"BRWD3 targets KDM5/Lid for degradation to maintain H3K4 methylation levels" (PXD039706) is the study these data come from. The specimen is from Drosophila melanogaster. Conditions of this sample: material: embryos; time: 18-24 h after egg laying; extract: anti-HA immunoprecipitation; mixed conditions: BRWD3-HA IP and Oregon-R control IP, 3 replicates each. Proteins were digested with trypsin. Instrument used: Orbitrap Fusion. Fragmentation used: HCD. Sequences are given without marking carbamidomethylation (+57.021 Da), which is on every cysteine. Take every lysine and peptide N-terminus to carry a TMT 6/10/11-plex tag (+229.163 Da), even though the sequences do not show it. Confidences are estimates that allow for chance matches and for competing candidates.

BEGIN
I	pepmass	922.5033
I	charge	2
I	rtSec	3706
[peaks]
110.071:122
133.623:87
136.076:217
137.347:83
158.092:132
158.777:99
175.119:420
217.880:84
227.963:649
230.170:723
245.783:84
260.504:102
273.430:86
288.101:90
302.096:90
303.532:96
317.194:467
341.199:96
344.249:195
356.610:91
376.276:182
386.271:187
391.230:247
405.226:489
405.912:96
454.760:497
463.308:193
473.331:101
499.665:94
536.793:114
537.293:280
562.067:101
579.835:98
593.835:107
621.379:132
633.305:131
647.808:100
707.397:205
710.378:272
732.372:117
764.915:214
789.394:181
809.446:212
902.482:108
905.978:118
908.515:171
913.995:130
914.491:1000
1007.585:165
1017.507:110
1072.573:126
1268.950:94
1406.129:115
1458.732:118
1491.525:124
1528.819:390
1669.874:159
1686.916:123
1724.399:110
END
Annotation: 175.119 (y1) | 317.194 (y3) | 1017.507 (y9) | 1458.732 (y13) | 386.271 (b1) | 1072.573 (b7) | 536.793 (b7++) | 1669.874 (b13) | 158.092 (y1-NH3) | 913.995 (precursor-NH3++) | 230.170 (tag ion)
Sequences that fit: {"RVEVNMNIINDAAR": 0.90}
Chemical formula: C74[13C]4H135N24[15N]O24S | Calculated monoisotopic mass: 1842.9937 Da | Mass error: -0.9 ppm | Share of listed intensity explained: 23% | Backbone bonds with an ion: 5 of 13 | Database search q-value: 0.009 | Neutral mass: 1842.992 Da